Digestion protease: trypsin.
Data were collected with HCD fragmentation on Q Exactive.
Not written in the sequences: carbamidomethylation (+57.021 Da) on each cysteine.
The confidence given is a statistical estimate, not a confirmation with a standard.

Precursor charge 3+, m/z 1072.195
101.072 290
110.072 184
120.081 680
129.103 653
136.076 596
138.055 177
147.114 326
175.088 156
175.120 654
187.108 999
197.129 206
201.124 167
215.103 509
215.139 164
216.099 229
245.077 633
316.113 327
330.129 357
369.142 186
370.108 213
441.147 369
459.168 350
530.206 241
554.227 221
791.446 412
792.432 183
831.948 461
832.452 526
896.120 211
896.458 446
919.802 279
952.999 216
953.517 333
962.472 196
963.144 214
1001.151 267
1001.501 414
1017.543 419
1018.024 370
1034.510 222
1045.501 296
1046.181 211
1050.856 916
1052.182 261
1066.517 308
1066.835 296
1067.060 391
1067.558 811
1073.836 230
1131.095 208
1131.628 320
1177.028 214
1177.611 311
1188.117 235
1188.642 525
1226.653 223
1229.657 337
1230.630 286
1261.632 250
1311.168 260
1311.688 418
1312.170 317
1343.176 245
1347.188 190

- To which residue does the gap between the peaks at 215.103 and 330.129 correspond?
  Spacing 115.026 -> aspartate (D), residue mass 115.027.

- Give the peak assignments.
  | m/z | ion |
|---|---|
| 175.12 | y1 +R |
| 791.45 | y6 |
| 1177.61 | y10 |
| 831.95 | y14^2 |
| 896.46 | y15^2 +E |
| 953.00 | y16^2 +L |
| 1017.54 | y17^2 +E |
| 1067.06 | y18^2 +V |
| 1131.10 | y19^2 +K |
| 1188.12 | y20^2 +N |
| 1261.63 | y21^2 +M(ox) |
| 1343.18 | y22^2 +Y |
| 962.47 | y24^3 +EA |
| 215.10 | b2 +DV |
| 330.13 | b3 +D |
| 459.17 | b4 +E |
| 530.21 | b5 +A |
| 1311.17 | y22-CH4SO^2 |
| 187.11 | a2 |
| 1050.86 | prec-CH4SO^3 |
| 1066.52 | prec-NH3^3 |
| 316.11 | internal-DEA |
| 120.08 | Imm-F |
| 136.08 | Imm-Y |
| 832.45 | y14^2 iso1 |
| 1067.56 | y18^2 iso1 |

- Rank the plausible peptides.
  DVDEAYM(ox)NKVELESRLEGLTDEINFLR, 99%